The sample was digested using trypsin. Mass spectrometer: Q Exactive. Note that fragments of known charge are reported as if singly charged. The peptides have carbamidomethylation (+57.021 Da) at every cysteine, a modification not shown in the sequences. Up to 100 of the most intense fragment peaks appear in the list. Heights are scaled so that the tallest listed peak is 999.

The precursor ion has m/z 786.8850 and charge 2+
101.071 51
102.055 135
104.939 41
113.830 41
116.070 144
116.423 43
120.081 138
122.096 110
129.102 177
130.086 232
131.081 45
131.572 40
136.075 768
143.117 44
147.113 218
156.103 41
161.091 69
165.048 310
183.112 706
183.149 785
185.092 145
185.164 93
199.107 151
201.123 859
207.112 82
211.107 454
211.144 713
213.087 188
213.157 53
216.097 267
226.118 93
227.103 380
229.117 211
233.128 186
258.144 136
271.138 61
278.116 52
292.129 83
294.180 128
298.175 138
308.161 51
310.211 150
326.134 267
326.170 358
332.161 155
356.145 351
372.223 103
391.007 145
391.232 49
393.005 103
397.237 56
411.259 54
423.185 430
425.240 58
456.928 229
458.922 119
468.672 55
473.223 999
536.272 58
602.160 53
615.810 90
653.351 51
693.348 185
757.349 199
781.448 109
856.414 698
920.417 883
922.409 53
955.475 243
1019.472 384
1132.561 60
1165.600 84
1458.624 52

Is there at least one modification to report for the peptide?
Yes, it has oxidation on M9.

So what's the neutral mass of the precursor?
Using (m/z − 1.00728) × 2, the mass is 1571.755 Da.

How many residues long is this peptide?
Number of residues: 13.

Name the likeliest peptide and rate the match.
EVDPLVYNM(ox)TTFK 0.99

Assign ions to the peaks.
147.11 -> y1, 294.18 -> y2, 757.35 -> y6, 920.42 -> y7, 1019.47 -> y8, 1132.56 -> y9, 229.12 -> b2, 653.35 -> b6, 129.10 -> y1-18, 130.09 -> y1-17, 856.41 -> y7-64, 211.11 -> b2-18, 326.13 -> b3-18, 423.19 -> b4-18, 536.27 -> b5-18, 102.06 -> a1, 201.12 -> a2, 310.21 -> internal PLV, 326.17 -> internal DPL, 425.24 -> internal VDPL, 120.08 -> immonium F, 136.08 -> immonium Y

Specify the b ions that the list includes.
b2 and b6.